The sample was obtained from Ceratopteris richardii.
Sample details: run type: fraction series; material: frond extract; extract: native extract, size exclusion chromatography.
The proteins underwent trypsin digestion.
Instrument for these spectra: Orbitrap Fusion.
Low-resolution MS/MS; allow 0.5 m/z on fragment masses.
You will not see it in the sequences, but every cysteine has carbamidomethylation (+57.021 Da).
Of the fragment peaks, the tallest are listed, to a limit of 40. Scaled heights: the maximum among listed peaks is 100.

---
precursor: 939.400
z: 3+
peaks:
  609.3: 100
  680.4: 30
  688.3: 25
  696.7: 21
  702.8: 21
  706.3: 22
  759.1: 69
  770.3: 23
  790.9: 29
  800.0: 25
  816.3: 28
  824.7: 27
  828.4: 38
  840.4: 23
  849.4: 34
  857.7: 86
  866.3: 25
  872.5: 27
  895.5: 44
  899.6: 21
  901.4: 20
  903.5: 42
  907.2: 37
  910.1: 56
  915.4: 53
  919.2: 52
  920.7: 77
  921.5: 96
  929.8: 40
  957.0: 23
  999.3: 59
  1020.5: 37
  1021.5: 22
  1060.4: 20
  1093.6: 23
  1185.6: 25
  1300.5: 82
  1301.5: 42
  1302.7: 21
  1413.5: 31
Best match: SENVNHAHDNVWIDWDDNDTYEK, highly likely, 90%
PTMs: none; Calculated monoisotopic mass: 2815.1746 Da; Share of listed intensity explained: 32%; Cleavages seen: 6 of 22; From protein: Heterokaryon incompatibility domain-containing protein (KP509_17G057800, A0A8T2SX82); Position in protein: 203-225; Neutral mass: 2815.178 Da
Fragment ions:
- b11(2+), 609.3
- b13(2+), 759.1
- b14(2+), 816.3
- y7-18, 866.3
- y14(2+), 907.2
- y8, 999.3
- y9 or y19-17(2+), 1185.6
- y10, 1300.5
- y10 isotope, 1301.5
- y11, 1413.5